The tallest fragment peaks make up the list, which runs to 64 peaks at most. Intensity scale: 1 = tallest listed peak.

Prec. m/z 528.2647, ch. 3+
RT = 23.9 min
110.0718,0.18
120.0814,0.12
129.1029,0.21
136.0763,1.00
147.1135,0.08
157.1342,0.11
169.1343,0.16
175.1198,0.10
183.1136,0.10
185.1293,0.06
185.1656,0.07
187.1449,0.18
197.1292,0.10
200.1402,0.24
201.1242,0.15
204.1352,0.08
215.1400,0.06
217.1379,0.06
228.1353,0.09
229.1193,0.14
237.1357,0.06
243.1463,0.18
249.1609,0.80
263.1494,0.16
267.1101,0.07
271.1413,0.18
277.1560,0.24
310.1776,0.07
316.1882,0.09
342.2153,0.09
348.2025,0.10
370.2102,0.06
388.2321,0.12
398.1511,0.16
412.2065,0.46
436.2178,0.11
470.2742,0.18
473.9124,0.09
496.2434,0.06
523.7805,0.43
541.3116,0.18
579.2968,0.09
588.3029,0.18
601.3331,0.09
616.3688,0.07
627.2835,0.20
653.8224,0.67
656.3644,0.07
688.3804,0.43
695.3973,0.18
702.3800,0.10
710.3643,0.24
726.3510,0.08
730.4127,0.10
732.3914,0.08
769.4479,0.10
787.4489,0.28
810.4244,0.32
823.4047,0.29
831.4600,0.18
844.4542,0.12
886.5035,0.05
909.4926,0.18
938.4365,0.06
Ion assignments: 110.0718 = Imm-H | 136.0763 = Imm-Y | 175.1198 = y1+ | 237.1357 = int(HV) | 249.1609 = a2+ | 263.1494 = y4++ | 267.1101 = int(EH) | 277.1560 = b2+ | 348.2025 = y6++ | 388.2321 = y3+ | 398.1511 = int(MEH) | 436.2178 = y11+++ | 473.9124 = y12+++ | 523.7805 = y9++ | 579.2968 = y10-H2O++ | 588.3029 = y10++ | 653.8224 = y11++ | 695.3973 = y6+ | 710.3643 = y12++ | 810.4244 = y7+ | 909.4926 = y8+
Best match: YLMEHVDGIHNVR (confidence 99%)
Calculated mass: 1581.7722 Da | Error: +0.0 ppm | Observed mass: 1581.772 Da

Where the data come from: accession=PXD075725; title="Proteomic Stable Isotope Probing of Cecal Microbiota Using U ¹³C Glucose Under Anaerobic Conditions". Experimental condition: organism: mouse cecal microbiota; treatment: 100% U-13C glucose labelling; medium: deoxygenated M9 medium with 0.3 g/L sodium thioglycolate; setting: anaerobic incubation. The peptides result from digestion with trypsin. Precursors were fragmented using HCD; instrument: Orbitrap Fusion Lumos.